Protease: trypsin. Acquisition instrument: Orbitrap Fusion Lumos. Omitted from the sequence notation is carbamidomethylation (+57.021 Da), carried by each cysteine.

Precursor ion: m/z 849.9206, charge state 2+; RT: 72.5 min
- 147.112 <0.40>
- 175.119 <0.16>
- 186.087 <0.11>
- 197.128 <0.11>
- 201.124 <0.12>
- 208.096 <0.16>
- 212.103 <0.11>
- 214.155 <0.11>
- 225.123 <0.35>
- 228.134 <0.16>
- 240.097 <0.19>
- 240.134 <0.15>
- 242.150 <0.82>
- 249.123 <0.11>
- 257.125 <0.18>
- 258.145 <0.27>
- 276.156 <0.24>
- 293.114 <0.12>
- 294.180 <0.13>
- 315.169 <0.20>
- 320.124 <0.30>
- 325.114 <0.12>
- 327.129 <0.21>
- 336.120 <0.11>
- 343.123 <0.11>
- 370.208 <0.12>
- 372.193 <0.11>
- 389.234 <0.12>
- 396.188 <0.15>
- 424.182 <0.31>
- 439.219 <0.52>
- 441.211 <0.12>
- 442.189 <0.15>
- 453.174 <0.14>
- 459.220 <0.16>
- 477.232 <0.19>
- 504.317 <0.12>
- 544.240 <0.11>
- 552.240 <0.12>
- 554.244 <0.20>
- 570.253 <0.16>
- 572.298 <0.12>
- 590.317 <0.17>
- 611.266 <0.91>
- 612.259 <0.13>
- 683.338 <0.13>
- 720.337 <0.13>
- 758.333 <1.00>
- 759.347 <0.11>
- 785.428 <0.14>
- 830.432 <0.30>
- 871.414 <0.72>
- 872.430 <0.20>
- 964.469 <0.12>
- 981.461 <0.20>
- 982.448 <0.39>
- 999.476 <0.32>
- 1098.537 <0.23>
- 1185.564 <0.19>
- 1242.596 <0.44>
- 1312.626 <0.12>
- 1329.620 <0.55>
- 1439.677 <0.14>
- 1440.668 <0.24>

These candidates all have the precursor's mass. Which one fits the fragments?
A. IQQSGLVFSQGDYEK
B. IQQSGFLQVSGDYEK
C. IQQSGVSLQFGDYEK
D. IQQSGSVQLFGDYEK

D, IQQSGSVQLFGDYEK.

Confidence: very high, 99%
Ions assigned: y1+ = 147.11 | y2+ = 276.16 | y3+ = 439.22 | y4+ = 554.24 | y5+ = 611.27 | y6+ = 758.33 | y7+ = 871.41 | y8+ = 999.48 | y9+ = 1098.54 | y10+ = 1185.56 | y11+ = 1242.60 | y12+ = 1329.62 | b2+ = 242.15 | b3+ = 370.21 | y2-H2O+ = 258.15 | y8-H2O+ = 981.46 | y8-NH3+ = 982.45 | y13-H2O+ = 1439.68 | y13-NH3+ = 1440.67 | y13-H2O++ = 720.34 | b2-NH3+ = 225.12 | b7-NH3+ = 683.34 | a2+ = 214.16 | int VQ = 228.13 | int QQ = 257.13 | int YE = 293.11 | int FGD = 320.12 | int GDY = 336.12